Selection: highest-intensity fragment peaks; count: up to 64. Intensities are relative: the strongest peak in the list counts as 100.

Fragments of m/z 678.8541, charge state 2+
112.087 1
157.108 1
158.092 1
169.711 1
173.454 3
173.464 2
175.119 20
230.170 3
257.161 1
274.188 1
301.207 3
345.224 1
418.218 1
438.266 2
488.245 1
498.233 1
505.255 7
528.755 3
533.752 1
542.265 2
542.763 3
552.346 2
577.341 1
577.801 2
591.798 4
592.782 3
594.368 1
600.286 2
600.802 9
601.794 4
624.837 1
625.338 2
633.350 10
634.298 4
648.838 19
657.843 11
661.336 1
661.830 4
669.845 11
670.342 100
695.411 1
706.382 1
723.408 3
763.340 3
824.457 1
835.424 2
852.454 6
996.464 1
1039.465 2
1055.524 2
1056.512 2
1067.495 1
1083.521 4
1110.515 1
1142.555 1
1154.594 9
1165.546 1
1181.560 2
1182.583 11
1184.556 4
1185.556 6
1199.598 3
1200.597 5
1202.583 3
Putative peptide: (+229.16)-AHREEC(+57.02)AVR
Confidence: 0.99
Also possible: none
Mods: a TMT 6/10/11-plex tag on the N-terminus and carbamidomethylation on C6
Elemental formula: C52[13C]4H94N19[15N]O17S
Share of listed intensity explained: 67%
Backbone bonds with an ion: 8 of 8
Organism: Homo sapiens
Neutral mass: 1355.694 Da
Marked peaks: 112.087 (imm R-NH3), 157.108 (y1-H2O), 158.092 (y1-NH3), 175.119 (y1), 230.170 (intact tag), 257.161 (y2-NH3), 274.188 (y2), 301.207 (b1), 345.224 (y3), 418.218 (b5-NH3^2), 438.266 (b2), 498.233 (b6-NH3^2), 505.255 (y4), 528.755 (y8^2), 533.752 (b7-NH3^2), 542.265 (b7^2), 542.763 (b7^2 13C), 577.341 (b3-NH3), 591.798 (b8^2), 594.368 (b3), 634.298 (y5), 669.845 (parent-H2O^2), 670.342 (parent-NH3^2), 695.411 (a4), 706.382 (b4-NH3), 723.408 (b4), 763.340 (y6), 824.457 (a5), 835.424 (b5-NH3), 852.454 (b5), 1039.465 (y8-NH3), 1055.524 (a7), 1083.521 (b7), 1154.594 (a8), 1182.583 (b8)

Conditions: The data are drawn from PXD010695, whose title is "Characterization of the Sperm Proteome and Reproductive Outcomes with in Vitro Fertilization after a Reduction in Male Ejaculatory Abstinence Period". Taxonomy: Homo sapiens. Conditions of this sample: material: sperm from semen; clinical group: normal. Proteins were digested with trypsin. Run on Orbitrap Fusion, fragmented with HCD.